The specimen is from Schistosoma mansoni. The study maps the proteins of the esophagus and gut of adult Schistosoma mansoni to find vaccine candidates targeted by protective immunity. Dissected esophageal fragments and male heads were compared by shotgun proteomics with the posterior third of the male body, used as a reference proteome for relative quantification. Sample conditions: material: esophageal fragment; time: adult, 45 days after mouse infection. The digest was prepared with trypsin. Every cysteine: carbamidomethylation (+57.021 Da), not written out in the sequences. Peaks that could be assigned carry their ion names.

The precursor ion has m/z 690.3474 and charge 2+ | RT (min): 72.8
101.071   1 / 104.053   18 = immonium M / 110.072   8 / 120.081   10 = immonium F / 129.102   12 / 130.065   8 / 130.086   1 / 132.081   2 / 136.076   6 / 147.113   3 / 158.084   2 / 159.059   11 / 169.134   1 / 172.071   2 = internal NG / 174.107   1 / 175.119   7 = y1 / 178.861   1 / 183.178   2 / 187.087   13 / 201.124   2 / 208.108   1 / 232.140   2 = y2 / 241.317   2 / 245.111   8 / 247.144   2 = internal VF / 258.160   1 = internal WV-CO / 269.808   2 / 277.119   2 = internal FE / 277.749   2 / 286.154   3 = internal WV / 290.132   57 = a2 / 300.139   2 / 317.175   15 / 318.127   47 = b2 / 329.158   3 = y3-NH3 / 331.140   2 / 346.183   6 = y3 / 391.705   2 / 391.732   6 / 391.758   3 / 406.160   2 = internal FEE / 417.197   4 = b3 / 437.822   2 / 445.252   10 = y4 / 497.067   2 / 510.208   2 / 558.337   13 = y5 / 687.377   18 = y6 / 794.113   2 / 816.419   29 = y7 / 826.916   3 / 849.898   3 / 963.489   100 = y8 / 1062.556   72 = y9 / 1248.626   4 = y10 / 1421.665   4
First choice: MWVFEELVNGR
Match confidence: highly likely
Modifications: none | Monoisotopic mass: 1378.6704 Da | Precursor error: +7.2 ppm | Backbone bonds with an ion: 10 of 10 | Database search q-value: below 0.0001 | Protein match: Glycerol-3-phosphate dehydrogenase [NAD(+)] (C4Q5J8) | Residues: 38-48 | Organism: Schistosoma mansoni